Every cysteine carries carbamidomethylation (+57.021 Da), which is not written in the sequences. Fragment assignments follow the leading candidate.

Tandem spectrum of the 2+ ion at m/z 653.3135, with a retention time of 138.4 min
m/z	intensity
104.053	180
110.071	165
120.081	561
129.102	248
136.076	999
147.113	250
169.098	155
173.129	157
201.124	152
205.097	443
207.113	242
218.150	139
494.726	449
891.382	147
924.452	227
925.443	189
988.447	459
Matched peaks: 104.053 = imm. M | 120.081 = imm. F | 129.102 = y1-H2O | 136.076 = imm. Y | 147.113 = y1 | 169.098 = internal PA | 205.097 = b2 | 494.726 = y8 2+ | 924.452 = y8-CH4SO | 988.447 = y8
Top hit: FGLPAM(ox)FESYK
Assignment confidence: high, 90%
Modifications: oxidation on M6 | Formula: C62H88N12O17S | Explained intensity: 77% | Backbone bonds with an ion: 3 of 10 | Protein: Carbamoyl phosphate synthase arginine-specific large chain (THAPSDRAFT_40323, B8BZG0) | Residues: 85-95 | Residues the ladder does not order: F1-G2, P4-Y10

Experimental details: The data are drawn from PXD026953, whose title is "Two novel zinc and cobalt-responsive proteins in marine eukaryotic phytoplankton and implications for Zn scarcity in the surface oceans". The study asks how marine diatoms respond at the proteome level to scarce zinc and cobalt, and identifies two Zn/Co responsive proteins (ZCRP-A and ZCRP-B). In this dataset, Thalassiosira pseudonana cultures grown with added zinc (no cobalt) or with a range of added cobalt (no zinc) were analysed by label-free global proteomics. The protease used was trypsin. The mass spectrometer used for acquisition was Q Exactive.